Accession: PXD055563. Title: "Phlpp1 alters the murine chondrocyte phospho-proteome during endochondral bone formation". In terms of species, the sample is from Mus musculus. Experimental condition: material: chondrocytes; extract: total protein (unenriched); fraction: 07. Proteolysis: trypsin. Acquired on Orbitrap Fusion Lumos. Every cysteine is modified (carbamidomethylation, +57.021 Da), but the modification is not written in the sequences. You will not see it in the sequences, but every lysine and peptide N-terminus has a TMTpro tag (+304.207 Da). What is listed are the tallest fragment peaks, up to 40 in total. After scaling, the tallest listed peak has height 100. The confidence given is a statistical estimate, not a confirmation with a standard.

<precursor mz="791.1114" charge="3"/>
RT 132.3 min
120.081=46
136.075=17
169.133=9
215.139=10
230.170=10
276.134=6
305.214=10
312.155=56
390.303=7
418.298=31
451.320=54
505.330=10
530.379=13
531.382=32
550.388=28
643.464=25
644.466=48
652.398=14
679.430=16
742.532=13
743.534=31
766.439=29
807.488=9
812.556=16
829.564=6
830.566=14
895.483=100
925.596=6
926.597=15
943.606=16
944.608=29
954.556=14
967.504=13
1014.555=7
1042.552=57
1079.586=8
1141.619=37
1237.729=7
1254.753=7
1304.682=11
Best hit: ISFNEFVYIFQEVK, 99%
Modifications: only the fixed ones | Chemical formula: C102[13C]14H173N19[15N]4O29 | Error: +0.1 ppm | Backbone bonds with an ion: 13 of 13 | Protein's organism: Mus musculus
Labelled peaks: imm F (120.081); imm Y (136.075); int(FQ) (276.134); whole tag (305.214); a1+ (390.303); b1+ (418.298); y1+ (451.320); b2+ (505.330); y2+ (550.388); b3+ (652.398); y3+ (679.430); b4+ (766.439); y4+ (807.488); b5+ (895.483); y5+ (954.556); a6+ (1014.555); b6+ (1042.552); b7+ (1141.619); b8+ (1304.682)